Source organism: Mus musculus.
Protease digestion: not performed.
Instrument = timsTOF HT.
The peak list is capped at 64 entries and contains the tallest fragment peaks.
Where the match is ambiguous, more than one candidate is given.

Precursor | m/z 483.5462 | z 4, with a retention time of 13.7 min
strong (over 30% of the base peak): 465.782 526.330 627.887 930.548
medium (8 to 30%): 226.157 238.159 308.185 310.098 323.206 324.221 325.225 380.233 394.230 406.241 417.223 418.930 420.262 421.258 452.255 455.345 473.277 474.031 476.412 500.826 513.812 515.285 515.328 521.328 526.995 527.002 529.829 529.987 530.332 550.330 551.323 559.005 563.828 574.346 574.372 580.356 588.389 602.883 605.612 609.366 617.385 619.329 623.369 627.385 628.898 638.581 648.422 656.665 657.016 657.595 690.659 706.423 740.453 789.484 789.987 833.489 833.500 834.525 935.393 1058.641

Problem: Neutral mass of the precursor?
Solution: It comes to 1930.156 Da, via (m/z − 1.00728) × 4.

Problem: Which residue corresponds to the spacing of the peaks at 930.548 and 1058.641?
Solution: Measured gap 128.093 versus residue mass 128.095: a match to lysine (K).

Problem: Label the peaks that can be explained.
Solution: y3 (421.258), y5 (648.422), y7 (833.500), y8 (930.548), y8(2+) (465.782), y9 (1058.641), y9(2+) (529.829), y11(2+) (627.887), y11(3+) (418.930), y13(2+) (740.453), y14(3+) (526.330), b4 (452.255), y6-NH3(2+) (380.233), KPV internal (325.225), KPPP internal (420.262), y9(2+) M+1 (530.332)

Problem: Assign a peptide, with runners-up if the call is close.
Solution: (ac)-SKPPPKPVKPGQVKVFR - almost certain

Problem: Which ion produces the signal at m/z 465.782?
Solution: m/z 465.782: y8(2+), the last 8 residues (PGQVKVFR), charge 2+.